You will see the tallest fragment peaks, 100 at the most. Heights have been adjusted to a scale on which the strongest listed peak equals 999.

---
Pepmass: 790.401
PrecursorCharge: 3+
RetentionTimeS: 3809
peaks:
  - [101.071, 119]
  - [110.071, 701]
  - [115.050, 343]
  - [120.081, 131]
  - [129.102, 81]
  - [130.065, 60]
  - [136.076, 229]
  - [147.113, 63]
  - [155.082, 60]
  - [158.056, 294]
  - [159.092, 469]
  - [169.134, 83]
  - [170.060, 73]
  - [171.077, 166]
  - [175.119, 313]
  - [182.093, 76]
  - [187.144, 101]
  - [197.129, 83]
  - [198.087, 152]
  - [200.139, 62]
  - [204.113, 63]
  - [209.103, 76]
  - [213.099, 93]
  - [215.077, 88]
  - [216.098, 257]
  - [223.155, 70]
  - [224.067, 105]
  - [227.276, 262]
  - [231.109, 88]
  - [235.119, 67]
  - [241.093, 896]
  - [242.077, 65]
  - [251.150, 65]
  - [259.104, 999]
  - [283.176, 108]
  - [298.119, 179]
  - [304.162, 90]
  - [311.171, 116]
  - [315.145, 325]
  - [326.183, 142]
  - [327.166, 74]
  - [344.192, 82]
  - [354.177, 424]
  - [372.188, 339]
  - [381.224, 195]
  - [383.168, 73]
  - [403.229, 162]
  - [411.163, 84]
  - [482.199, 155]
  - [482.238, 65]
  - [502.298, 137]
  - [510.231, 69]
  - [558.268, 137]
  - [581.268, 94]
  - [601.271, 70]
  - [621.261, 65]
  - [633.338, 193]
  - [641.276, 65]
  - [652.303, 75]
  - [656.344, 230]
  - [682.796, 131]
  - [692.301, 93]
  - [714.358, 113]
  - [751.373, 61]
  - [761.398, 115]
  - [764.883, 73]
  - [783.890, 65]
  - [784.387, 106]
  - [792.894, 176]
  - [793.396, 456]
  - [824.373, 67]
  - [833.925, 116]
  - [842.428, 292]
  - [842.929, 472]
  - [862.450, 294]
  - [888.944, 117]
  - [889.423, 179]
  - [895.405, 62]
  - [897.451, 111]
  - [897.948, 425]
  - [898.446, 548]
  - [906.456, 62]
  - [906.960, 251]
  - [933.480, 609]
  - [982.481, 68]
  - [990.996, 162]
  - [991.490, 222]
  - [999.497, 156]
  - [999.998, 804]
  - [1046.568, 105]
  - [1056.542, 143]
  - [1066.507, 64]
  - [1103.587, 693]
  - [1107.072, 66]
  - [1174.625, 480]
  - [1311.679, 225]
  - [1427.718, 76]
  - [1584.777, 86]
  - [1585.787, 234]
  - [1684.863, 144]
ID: [+43.0058]-NTLWQVGTDHAGIATQMVVER
Estimated confidence: 90%
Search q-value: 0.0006; Measured neutral mass: 2368.181 Da; Order not shown by the fragments: Q5-V6, G7-D9
Annotated peaks:
101.07 imm. Q
110.07 imm. H
158.06 b1
159.09 imm. W
175.12 y1
209.10 int HA
231.11 a2
241.09 b2-H2O
242.08 b2-NH3
259.10 b2
304.16 y2
315.15 int WQ
344.19 a3
354.18 b3-H2O
372.19 b3
403.23 y3
411.16 int GTDH
502.30 y4
558.27 b4
633.34 y5
656.34 y12^2
761.40 y6
783.89 y15-H2O^2
784.39 parent-H2O^3
792.89 y15^2
862.45 y7
897.45 y17-H2O^2
897.95 y17-NH3^2
898.45 y17-NH3^2+i
906.46 y17^2
933.48 y8
999.50 y18^2
1046.57 y9
1103.59 y10
1174.63 y11
1311.68 y12
1584.78 y15

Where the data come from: Protease used: trypsin. Tandem mass spectra were obtained by HCD.